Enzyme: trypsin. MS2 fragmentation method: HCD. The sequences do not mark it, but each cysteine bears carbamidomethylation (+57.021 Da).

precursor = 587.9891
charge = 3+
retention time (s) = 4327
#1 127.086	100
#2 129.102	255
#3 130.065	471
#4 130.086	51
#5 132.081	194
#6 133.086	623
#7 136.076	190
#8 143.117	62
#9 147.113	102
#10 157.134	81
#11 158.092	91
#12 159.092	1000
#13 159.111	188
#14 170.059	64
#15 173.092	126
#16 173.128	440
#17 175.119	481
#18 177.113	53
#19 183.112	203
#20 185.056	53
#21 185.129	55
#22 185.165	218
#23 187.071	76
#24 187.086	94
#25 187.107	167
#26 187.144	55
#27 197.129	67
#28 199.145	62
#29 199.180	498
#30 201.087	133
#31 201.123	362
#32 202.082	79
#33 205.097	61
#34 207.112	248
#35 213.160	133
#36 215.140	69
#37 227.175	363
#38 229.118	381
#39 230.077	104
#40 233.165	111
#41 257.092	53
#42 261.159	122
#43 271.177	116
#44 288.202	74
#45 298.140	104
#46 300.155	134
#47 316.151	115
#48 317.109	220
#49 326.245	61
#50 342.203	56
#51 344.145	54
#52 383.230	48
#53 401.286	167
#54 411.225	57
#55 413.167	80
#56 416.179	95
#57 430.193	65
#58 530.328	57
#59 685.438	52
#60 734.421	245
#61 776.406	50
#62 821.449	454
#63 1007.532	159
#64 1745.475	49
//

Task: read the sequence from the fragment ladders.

The precursor, m/z 587.9891 with charge state 3+, has neutral mass 1760.945 Da.

y series from the C-terminal end, starting value H2O + H+ (19.018):
y1 175.119: +156.101 = R
y2 288.202: +113.083 = L/I
y3 401.286: +113.084 = L/I
y4 530.328: +129.042 = E
y6 734.421: +204.093 = perhaps F + G (order unknown)
y7 821.449: +87.028 = S
y8 1007.532: +186.083 = W
Taking the last y ion from MH+ leaves 754.42 = an open gap

Beginning at a proton (1.007), read the b ions from the N-terminus:
b2 227.175: +226.168 = possibly L/I + L/I
b3 326.245: +99.070 = V

From b 326.245, y 1007.532 and the neutral mass: 429.18 = an open gap

Sequence with mass gaps: [gap 226.168]V[gap 429.18]WS[gap 204.093]ELLR. Any L could be I.

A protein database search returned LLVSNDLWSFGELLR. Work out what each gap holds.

LL weighs 226.168, for the gap of 226.168.
SNDL weighs 429.186, for the gap of 429.18.
FG weighs 204.090, for the gap of 204.093.
The whole peptide comes to 1760.946 Da, against 1760.945 measured.

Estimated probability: 0.99
Identified fragments:
| m/z | ion |
|---|---|
| 175.119 | y1 |
| 288.202 | y2 |
| 401.286 | y3 |
| 530.328 | y4 |
| 734.421 | y6 |
| 821.449 | y7 |
| 411.225 | y7++ |
| 1007.532 | y8 |
| 227.175 | b2 |
| 326.245 | b3 |
| 158.092 | y1-NH3 |
| 271.177 | y2-NH3 |
| 199.180 | a2 |
| 300.155 | int(GEL) |
| 317.109 | int(SND) |
| 416.179 | int(VSND) |
| 430.193 | int(SNDL) |
| 159.092 | immonium W |